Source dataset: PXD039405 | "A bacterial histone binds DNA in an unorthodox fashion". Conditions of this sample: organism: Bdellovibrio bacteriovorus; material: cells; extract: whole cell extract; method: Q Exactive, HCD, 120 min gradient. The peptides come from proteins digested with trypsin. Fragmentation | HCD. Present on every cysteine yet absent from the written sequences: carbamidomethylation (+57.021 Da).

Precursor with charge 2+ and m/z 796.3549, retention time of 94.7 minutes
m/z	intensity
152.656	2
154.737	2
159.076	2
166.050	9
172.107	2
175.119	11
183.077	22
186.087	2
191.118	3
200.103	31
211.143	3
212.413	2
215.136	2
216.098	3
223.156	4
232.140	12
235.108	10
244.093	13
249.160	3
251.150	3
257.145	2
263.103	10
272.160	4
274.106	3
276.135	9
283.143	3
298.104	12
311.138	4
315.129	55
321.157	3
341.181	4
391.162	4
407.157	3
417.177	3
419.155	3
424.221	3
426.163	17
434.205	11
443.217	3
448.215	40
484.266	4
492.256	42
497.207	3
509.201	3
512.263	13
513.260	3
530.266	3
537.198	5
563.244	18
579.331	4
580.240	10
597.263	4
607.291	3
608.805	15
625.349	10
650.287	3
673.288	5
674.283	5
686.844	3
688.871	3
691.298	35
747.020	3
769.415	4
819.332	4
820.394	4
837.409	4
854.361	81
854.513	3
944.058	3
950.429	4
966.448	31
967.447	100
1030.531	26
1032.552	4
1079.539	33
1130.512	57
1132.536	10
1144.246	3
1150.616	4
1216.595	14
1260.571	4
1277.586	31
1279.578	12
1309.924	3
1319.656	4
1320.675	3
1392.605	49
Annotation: 175.12 y1, 232.14 y2, 448.22 y4, 563.24 y5, 691.30 y6, 854.36 y7, 967.45 y8, 1130.51 y9, 1277.59 y10, 1392.61 y11, 200.10 b2, 315.13 b3, 673.29 y6-H2O, 950.43 y8-NH3, 183.08 b2-NH3, 298.10 b3-NH3, 172.11 a2, 216.10 int. QD-CO, 235.11 int. DF-CO, 244.09 int. QD, 263.10 int. DF, 283.14 int. FY-CO, 311.14 int. FY, 391.16 int. QDF, 407.16 int. YQD, 424.22 int. FYL, 426.16 int. DFY
ID: AQDFYLYQDSEGR (0.99)
Molecular formula: C70H98N18O25 | Monoisotopic mass: 1590.6951 Da | Precursor error: +0.1 ppm | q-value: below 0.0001 | Source protein: Uncharacterized protein (Bd3010, Q6MIY4) | Order taken from the database: A1-Q2, S10-E11